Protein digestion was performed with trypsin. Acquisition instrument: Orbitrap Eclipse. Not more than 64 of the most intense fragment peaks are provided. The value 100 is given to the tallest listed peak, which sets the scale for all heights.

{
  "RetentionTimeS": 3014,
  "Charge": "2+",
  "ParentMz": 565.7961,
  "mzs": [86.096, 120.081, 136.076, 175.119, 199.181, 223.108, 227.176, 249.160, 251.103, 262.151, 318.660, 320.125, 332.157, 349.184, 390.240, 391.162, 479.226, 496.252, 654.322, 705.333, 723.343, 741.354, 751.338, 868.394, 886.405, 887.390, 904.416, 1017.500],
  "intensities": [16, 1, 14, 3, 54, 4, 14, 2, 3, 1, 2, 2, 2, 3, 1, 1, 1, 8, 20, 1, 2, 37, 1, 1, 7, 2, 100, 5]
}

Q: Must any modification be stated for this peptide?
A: No, there is none to report.

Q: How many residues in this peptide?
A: 10 residues in total.

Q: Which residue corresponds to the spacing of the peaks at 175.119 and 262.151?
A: The peaks are 87.032 apart, matching serine (S) with residue mass 87.032.

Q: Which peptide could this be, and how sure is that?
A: LIYSSAFSSR [0.99]

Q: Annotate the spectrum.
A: 175.119 y1; 262.151 y2; 349.184 y3; 496.252 y4; 654.322 y6; 741.354 y7; 904.416 y8; 1017.500 y9; 227.176 b2; 390.240 b3; 332.157 y3-NH3; 479.226 y4-NH3; 318.660 y6-H2O²⁺; 723.343 y7-H2O; 886.405 y8-H2O; 887.390 y8-NH3; 199.181 a2; 223.108 internal YS-CO; 251.103 internal YS; 86.096 immonium L/I; 120.081 immonium F; 136.076 immonium Y

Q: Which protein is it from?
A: Plastid-lipid-associated protein 6 (KIW84_063637, A0A9D5A532, Pisum sativum), residues 129 to 138.

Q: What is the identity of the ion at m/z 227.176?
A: Ion: b2. m/z: 227.176. Corresponds to the first 2 residues (LI), charge 1+.

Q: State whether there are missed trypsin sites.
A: Missed sites: 0.